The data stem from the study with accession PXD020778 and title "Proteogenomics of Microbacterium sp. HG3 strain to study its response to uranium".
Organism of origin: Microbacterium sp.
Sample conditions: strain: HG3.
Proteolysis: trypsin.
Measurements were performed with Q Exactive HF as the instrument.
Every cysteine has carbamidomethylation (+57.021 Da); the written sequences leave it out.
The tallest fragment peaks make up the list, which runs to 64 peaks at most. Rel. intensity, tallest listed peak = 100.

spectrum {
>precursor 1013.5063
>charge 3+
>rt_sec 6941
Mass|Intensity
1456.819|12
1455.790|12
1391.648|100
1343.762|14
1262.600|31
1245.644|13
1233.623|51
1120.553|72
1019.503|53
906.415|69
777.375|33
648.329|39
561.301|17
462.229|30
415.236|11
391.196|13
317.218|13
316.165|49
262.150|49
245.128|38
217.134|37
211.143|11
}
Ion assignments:
y2-NH3 245.128
y2 262.150
PFA internal 316.165
y3 391.196
PFAV internal 415.236
y4 462.229
y5 561.301
y6 648.329
y7 777.375
y8 906.415
y9 1019.503
y10 1120.553
y11 1233.623
b12 1262.600
b13 1391.648
Candidate: SDVADFVGRDTVEPFAVLTLEESVAESR
Match confidence: 0.85
Formula: C132H208N34O48
Calculated monoisotopic mass: 3037.4880 Da
Intensity explained: 85%
Bonds covered: 12 of 27
Residues the ladder does not order: S1-V12, P14-V17, S27-R28